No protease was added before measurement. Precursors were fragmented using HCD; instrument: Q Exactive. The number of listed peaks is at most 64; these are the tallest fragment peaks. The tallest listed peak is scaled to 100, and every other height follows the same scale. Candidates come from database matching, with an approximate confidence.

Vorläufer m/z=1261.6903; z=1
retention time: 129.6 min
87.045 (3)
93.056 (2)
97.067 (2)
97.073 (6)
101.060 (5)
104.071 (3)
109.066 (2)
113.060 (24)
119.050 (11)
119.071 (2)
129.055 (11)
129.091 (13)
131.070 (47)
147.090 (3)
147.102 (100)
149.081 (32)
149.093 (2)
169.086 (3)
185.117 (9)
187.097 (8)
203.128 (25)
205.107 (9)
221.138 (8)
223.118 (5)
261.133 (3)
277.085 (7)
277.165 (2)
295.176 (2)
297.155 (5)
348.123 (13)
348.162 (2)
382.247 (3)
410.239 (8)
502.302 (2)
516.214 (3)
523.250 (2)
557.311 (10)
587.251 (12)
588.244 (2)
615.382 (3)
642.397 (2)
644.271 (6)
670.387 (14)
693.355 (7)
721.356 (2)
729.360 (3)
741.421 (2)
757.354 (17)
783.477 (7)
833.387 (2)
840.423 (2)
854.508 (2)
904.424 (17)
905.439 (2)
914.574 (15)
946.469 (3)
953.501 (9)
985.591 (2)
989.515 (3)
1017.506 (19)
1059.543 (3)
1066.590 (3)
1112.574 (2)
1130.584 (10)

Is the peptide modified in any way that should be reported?
Yes, the peptide carries oxidation on M1.

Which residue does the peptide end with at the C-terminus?
Leucine or isoleucine [L/I].

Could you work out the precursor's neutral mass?
The neutral mass is 1260.683 Da, from (m/z − 1.00728) × 1.

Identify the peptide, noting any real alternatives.
1) M[+15.9949]EAPAAGLFLLL (very strong, 99%)

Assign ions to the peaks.
277.085 b2
297.155 PAAG internal
348.123 b3
410.239 PAAGL internal
516.214 b5
523.250 b6-CH4SO
557.311 PAAGLF internal
587.251 b6
644.271 b7
693.355 b8-CH4SO
729.360 a8
757.354 b8
840.423 b9-CH4SO
904.424 b9
914.574 y9
989.515 a10
1017.506 b10
1066.590 b11-CH4SO
1112.574 b11-H2O
1130.584 b11

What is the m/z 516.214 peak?
The ion b5 gives the peak at m/z 516.214; it corresponds to the first 5 residues (MEAPA), charge 1+.